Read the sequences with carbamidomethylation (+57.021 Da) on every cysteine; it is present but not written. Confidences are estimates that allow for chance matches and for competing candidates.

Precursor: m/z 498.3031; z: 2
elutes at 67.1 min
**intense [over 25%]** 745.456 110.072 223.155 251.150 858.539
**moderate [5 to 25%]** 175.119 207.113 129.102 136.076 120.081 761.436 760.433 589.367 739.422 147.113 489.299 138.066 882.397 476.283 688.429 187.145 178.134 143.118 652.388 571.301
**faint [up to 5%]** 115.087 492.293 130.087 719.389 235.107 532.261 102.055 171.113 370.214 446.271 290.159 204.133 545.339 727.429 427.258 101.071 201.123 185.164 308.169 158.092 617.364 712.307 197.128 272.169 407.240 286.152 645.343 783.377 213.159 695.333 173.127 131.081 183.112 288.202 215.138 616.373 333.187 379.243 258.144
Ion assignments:
mz,ion
175.119,y1
288.202,y2
476.283,y4
589.367,y5
688.429,y6
745.456,y7
858.539,y8
251.150,b2
308.169,b3
407.240,b4
158.092,y1-NH3
290.159,b3-H2O
223.155,a2
379.243,a4
489.299,p-H2O^2
143.118,internal-LG-CO
171.113,internal-LG
173.127,internal-LS-CO
183.112,internal-LS-H2O
185.164,internal-VL-CO
187.145,internal-TL-CO
197.128,internal-TL-H2O
201.123,internal-LS
213.159,internal-VL
215.138,internal-TL
110.072,imm. H
Top hit: HLGVLSTLR (99%)
Molecular formula: C44H78N14O12
Monoisotopic mass: 994.5924 Da
Mass error: -0.7 ppm
Explained intensity: 64%
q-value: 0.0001
Species: Mus musculus
Observed mass: 994.592 Da

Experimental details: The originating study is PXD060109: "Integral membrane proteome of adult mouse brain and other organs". Source species: Mus musculus. Experimental condition: genotype: wild type; material: bladder; extract: integral membrane fraction (carbonate-extracted); time: adult. For digestion, trypsin was used.